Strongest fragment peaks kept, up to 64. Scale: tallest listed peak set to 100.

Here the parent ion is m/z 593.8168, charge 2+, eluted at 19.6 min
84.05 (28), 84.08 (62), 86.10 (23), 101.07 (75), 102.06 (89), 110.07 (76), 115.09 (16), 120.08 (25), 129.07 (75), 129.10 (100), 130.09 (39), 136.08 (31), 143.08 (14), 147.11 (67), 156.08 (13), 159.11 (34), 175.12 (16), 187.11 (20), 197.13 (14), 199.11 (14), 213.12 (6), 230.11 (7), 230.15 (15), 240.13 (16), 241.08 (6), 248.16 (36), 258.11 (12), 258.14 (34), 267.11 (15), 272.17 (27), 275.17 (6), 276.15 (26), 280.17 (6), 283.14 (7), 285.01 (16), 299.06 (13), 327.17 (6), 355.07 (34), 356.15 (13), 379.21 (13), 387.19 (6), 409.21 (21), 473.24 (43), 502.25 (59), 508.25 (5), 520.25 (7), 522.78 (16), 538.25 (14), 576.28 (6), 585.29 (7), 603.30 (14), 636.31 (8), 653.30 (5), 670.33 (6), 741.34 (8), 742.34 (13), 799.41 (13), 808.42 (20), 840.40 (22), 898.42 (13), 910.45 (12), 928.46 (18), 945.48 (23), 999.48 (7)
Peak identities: 84.05 [imm(E-H2O)] | 84.08 [imm(K-NH3)] | 101.07 [imm(Q)] | 102.06 [imm(E)] | 110.07 [imm(H)] | 115.09 [a2] | 120.08 [imm(F)] | 129.10 [y1-H2O] | 130.09 [y1-NH3] | 143.08 [b2] | 147.11 [y1] | 230.15 [y2-H2O] | 240.13 [internal-GVT-H2O] | 248.16 [y2] | 258.14 [internal-GVT] | 379.21 [b4] | 473.24 [y8++] | 508.25 [b5] | 522.78 [y9++] | 636.31 [b6] | 808.42 [y7] | 840.40 [b8] | 928.46 [y8-NH3] | 945.48 [y8]
Assignment: AAVHEQFGVTK
How sure: near certain, 99%
Also possible: none in contention
Mods: none; Calculated mass: 1185.6142 Da; Precursor error: +4.1 ppm; Explained intensity: 57%; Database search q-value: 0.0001; Protein: Peptidase, U32 family (MXAN_5839, Q1D047); Position in protein: 854-864; Neutral mass: 1185.619 Da; Residues the ladder does not order: F7-G8

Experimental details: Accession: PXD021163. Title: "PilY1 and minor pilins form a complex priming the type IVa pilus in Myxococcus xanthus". The sample was sourced from Myxococcus xanthus DK 1622. Conditions of this sample: strain: DK1622 derivative. Protein cleavage by trypsin. Instrument = Q Exactive.